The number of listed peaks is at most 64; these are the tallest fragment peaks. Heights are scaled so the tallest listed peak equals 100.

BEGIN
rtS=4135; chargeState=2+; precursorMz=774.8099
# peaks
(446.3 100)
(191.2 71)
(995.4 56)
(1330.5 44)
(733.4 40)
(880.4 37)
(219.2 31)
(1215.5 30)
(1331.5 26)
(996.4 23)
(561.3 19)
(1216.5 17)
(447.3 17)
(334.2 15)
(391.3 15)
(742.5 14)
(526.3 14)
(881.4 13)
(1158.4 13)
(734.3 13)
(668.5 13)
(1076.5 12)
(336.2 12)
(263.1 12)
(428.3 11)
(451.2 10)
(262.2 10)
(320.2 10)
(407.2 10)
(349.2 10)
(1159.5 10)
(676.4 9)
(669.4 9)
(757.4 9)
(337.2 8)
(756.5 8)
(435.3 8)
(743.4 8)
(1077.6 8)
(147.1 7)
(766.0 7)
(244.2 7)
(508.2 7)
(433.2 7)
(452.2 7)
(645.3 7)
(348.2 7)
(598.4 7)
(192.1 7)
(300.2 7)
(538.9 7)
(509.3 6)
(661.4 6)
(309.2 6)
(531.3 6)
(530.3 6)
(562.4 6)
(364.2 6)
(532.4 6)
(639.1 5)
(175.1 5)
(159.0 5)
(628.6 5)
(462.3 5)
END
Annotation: 147.1 y1+ | 191.2 a2+ | 219.2 b2+ | 244.2 y2-H2O+ | 262.2 y2+ | 334.2 b3+ | 349.2 y3+ | 391.3 b4+ | 428.3 y4-H2O+ | 446.3 y4+ | 447.3 y4+ isotope | 526.3 a5+ | 561.3 y5+ | 562.4 y5+ isotope | 676.4 y6+ | 733.4 y7+ | 734.3 y7+ isotope | 766.0 precursor-H2O++ | 880.4 y8+ | 881.4 y8+ isotope | 995.4 y9+ | 996.4 y9+ isotope | 1158.4 y10+ | 1159.5 y10+ isotope | 1215.5 y11+ | 1216.5 y11+ isotope | 1330.5 y12+ | 1331.5 y12+ isotope
Shortlist:
- AFDGYDFGDDPSDK | 0.99
Modified residues: none; Chemical formula: C68H89N15O27; Calculated mass: 1547.6052 Da; Error: +0.0 ppm; Explained intensity: 71%; Bond coverage: 12 of 13; Precursor neutral mass: 1547.605 Da; Termini: one end was not made by the enzyme

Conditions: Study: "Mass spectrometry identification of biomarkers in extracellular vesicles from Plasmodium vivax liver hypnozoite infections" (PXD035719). Conditions of this sample: material: plasma extracellular vesicles. Enzyme: trypsin. The instrument in this experiment was Orbitrap Fusion Lumos; ions were fragmented by HCD. Fragment masses are of low resolution, good to about 0.5 m/z.